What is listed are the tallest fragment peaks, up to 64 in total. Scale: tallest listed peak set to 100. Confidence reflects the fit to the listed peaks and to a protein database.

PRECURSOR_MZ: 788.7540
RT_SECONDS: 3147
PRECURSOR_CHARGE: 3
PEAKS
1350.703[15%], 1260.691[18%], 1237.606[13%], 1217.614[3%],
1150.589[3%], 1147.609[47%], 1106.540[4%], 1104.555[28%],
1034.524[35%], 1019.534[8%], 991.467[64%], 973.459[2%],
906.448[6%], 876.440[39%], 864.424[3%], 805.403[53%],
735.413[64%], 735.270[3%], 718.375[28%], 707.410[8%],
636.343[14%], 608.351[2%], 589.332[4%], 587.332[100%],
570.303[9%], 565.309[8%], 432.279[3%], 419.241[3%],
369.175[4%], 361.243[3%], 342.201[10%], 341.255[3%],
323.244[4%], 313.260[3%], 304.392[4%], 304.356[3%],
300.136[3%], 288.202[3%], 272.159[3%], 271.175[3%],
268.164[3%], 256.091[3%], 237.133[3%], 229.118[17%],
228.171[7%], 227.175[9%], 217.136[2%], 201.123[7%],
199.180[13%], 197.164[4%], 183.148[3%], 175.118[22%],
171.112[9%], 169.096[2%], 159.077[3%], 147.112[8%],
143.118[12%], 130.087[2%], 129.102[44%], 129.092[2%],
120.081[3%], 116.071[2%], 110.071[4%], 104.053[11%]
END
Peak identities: y1+ at 175.118; y2+ at 288.202; y3+ at 419.241; y5+ at 587.332; y6+ at 718.375; y7+ at 805.403; y8+ at 876.440; y9+ at 991.467; y10+ at 1104.555; b2+ at 171.112; b3+ at 272.159; b6+ at 636.343; b7+ at 735.413; b10+ at 1034.524; b11+ at 1147.609; b12+ at 1260.691; y2-NH3+ at 271.175; y4-NH3++ at 237.133; y5-NH3+ at 570.303; y9-H2O+ at 973.459; b4-NH3+ at 369.175; b11-H2O++ at 565.309; a2+ at 143.118; a6+ at 608.351; AS internal at 159.077; PA internal at 169.096; II-CO internal at 199.180; DI-CO internal at 201.123; II internal at 227.175; DI internal at 229.118; MPA internal at 300.136; DII internal at 342.201; immonium M at 104.053; immonium H at 110.071
ID: GITNLHVPSDIIIDASMPAMIR
How sure: 99%
PTMs: none
Elemental formula: C103H174N28O31S2
Theoretical neutral mass: 2363.2341 Da
Precursor mass error: +2.6 ppm
Explained intensity: 79%
Source protein: Isopropylmalate dehydrogenase-like domain-containing protein (PCOR1329_LOCUS38274, A0ABN9TE90)
Position in protein: 679-700
Precursor neutral mass: 2363.240 Da
Residues whose order the peaks leave open: G1-I2, N4-H6, P8-D10, P18-A19

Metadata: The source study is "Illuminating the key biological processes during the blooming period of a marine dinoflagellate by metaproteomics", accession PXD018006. Origin (species): Prorocentrum donghaiense. The peptides come from proteins digested with trypsin. Fragmentation was carried out by HCD, with Q Exactive HF as the instrument.